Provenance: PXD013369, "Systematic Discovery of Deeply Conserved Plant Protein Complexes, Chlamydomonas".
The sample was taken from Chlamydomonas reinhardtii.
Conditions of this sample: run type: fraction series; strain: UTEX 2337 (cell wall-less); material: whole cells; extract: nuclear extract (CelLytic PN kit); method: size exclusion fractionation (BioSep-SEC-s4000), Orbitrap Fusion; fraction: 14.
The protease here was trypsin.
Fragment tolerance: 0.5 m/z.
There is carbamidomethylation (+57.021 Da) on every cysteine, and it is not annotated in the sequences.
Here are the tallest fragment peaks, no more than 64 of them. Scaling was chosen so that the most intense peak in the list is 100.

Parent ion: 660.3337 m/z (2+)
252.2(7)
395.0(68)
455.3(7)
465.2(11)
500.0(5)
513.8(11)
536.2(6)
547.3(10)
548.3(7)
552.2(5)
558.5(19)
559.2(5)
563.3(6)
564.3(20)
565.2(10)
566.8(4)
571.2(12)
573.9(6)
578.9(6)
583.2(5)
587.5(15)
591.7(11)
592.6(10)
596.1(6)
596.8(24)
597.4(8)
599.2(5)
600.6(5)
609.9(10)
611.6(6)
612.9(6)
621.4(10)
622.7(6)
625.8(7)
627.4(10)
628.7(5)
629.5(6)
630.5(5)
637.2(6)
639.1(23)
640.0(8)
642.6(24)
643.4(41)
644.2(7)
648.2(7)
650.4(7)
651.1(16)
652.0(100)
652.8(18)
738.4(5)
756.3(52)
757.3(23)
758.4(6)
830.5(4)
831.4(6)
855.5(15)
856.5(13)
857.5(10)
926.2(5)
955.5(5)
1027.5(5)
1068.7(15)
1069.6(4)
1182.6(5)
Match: HNNVVPNNHFK
Match confidence: 99%
Alternative assignments: none
Mods: none; Precursor mass error: -0.2 ppm; Intensity explained: 30%; Neutral mass: 1318.653 Da; Order not fixed by the main ion series: N3-V4, P6-H9
Fragment annotation: 756.3 = y6, 855.5 = y7 +V, 1068.7 = y9 +NV, 1182.6 = y10 +N, 591.7 = y10^2, 252.2 = b2 +HN, 465.2 = b4 +NV, 564.3 = b5 +V, 513.8 = b9^2, 587.5 = b10^2 +F, 738.4 = y6-18, 547.3 = b5-17, 643.4 = b6-18, 757.3 = y6+i, 1069.6 = y9+i